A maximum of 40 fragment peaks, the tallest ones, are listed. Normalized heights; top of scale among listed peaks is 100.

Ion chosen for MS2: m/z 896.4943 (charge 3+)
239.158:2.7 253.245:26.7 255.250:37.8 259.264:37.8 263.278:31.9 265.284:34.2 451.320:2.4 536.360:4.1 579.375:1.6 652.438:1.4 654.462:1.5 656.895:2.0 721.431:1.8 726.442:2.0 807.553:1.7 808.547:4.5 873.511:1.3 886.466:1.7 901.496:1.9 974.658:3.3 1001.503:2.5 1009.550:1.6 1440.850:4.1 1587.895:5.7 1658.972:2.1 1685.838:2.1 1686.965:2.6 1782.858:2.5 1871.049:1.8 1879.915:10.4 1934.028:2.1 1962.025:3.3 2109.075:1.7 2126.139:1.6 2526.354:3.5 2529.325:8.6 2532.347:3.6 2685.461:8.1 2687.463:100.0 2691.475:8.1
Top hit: (+304.21)-AK(+304.21)PPPPDEFVDC(+57.02)FQK(+304.21)
Estimated confidence: 90%
Runners-up: n/a
PTMs: a TMTpro tag on the N-terminus, a TMTpro tag on K2, carbamidomethylation on C12 and a TMTpro tag on K15
Formula: C105[13C]21H194N22[15N]6O33S
Explained intensity: 40%
Backbone bonds with an ion: 10 of 14
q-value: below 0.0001
Measured neutral mass: 2686.461 Da
Order taken from the database: A1-K2, P5-E8
Peak labels: 451.32 y1+, 579.38 y2+, 726.44 y3+, 886.47 y4+, 1001.50 y5+, 1685.84 y11+, 1782.86 y12+, 1879.92 y13+, 808.55 b2+, 1440.85 b8+, 1587.90 b9+, 1686.97 b10+, 901.50 b11++, 1962.03 b12+, 2109.08 b13+, 1658.97 a10+, 1934.03 a12+, 2687.46 precursor+

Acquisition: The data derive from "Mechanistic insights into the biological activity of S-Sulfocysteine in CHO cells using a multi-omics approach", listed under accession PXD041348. The material is from Cricetulus griseus. Experimental condition: run type: fraction series; strain: CHO-K1 GS; material: cells; extract: tryptic peptides, high pH reversed-phase fraction; fraction: fraction 3. Protease: trypsin. Data acquired on timsTOF Pro.